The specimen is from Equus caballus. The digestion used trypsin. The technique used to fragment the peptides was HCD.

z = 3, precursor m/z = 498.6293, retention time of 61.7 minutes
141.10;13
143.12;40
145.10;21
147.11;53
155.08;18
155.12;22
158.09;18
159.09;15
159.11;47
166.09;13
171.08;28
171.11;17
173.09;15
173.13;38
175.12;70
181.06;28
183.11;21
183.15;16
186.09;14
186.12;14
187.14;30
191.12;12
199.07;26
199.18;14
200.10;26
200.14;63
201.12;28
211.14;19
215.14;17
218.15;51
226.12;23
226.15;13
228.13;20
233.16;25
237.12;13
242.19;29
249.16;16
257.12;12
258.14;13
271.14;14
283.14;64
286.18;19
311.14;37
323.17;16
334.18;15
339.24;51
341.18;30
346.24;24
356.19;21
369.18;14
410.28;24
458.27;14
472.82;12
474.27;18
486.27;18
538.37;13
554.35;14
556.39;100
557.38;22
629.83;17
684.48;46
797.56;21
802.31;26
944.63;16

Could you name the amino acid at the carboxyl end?
The residue is lysine (K).

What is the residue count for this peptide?
The peptide has 13 residues.

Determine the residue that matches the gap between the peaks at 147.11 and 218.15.
The spacing comes out at 71.04. That corresponds to alanine (A), residue mass 71.04.

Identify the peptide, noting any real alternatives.
#1 ESGLYFIKPLKAK (very high, 99%)

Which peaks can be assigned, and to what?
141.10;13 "unassigned"
143.12;40 "unassigned"
145.10;21 "unassigned"
147.11;53 "y1"
155.08;18 "unassigned"
155.12;22 "unassigned"
158.09;18 "unassigned"
159.09;15 "unassigned"
159.11;47 "unassigned"
166.09;13 "unassigned"
171.08;28 "unassigned"
171.11;17 "unassigned"
173.09;15 "unassigned"
173.13;38 "unassigned"
175.12;70 "unassigned"
181.06;28 "unassigned"
183.11;21 "unassigned"
183.15;16 "unassigned"
186.09;14 "unassigned"
186.12;14 "unassigned"
187.14;30 "unassigned"
191.12;12 "unassigned"
199.07;26 "b2-H2O"
199.18;14 "unassigned"
200.10;26 "unassigned"
200.14;63 "y2-H2O"
201.12;28 "y2-NH3"
211.14;19 "unassigned"
215.14;17 "unassigned"
218.15;51 "y2"
226.12;23 "unassigned"
226.15;13 "unassigned"
228.13;20 "unassigned"
233.16;25 "unassigned"
237.12;13 "unassigned"
242.19;29 "unassigned"
249.16;16 "unassigned"
257.12;12 "unassigned"
258.14;13 "internal-SGL"
271.14;14 "unassigned"
283.14;64 "unassigned"
286.18;19 "unassigned"
311.14;37 "unassigned"
323.17;16 "unassigned"
334.18;15 "internal-GLY"
339.24;51 "internal-IKP"
341.18;30 "unassigned"
346.24;24 "y3"
356.19;21 "unassigned"
369.18;14 "b4-H2O"
410.28;24 "internal-PLKA"
458.27;14 "unassigned"
472.82;12 "y8 2+"
474.27;18 "unassigned"
486.27;18 "unassigned"
538.37;13 "unassigned"
554.35;14 "y9 2+"
556.39;100 "unassigned"
557.38;22 "unassigned"
629.83;17 "unassigned"
684.48;46 "y6"
797.56;21 "y7"
802.31;26 "unassigned"
944.63;16 "y8"

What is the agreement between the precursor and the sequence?
A theoretical m/z of 498.6291 puts the error at +0.5 ppm.

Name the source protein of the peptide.
Fibrinogen gamma chain (FGG, F6W2Y1), residues 196 to 208.